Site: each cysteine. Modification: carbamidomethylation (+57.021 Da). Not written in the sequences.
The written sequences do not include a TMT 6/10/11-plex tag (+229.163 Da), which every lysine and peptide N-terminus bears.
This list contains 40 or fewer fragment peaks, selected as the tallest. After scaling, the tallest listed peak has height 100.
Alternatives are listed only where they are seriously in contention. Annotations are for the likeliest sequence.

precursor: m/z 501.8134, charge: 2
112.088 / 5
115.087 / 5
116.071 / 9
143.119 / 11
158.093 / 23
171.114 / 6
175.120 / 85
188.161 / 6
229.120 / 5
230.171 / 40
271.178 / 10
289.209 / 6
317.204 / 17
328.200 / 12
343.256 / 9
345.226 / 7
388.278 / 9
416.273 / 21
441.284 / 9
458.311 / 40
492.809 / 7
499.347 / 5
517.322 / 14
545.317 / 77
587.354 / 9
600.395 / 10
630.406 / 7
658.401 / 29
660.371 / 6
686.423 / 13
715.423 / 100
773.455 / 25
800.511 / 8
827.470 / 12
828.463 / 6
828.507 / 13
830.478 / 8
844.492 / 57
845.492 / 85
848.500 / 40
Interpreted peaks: 715.423 b5, 175.120 y1, 545.317 b3, 230.171 tag ion, 458.311 y4, 658.401 b4, 158.093 y1-NH3, 416.273 b2, 317.204 b1, 517.322 a3, 828.507 b6, 686.423 y6, 328.200 y3-NH3, 143.119 LG-CO internal, 271.178 y2-NH3, 388.278 a2, 441.284 y4-NH3, 587.354 y5, 800.511 a6, 492.809 prec-H2O++, 630.406 a4, 345.226 y3, 289.209 a1, 171.114 LG internal, 112.088 Imm-R-NH3, 229.120 VE internal
Peptide call: SVELGIR - 99%
Modifications: only the fixed ones; Chemical formula: C41[13C]4H80N11[15N]O13; Theoretical neutral mass: 1001.6072 Da; Intensity explained: 67%; Cleavages seen: 6 of 6; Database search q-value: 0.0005; From protein: Meso-diaminopimelate D-dehydrogenase (Dhaf_0187, B8FZH2); Species: Desulfitobacterium hafniense; Observed mass: 1001.612 Da; Residues the ladder does not order: none

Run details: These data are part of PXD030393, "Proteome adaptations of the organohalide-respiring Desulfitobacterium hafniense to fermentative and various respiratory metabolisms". The sample material stems from Desulfitobacterium hafniense DCB-2. Experimental condition: strain: DCB-2; material: cells; extract: OFF-Gel peptide fraction; fraction: 05. The protein sample was treated with trypsin for digestion. Fragment spectra were generated by HCD and measured on Orbitrap Fusion Lumos.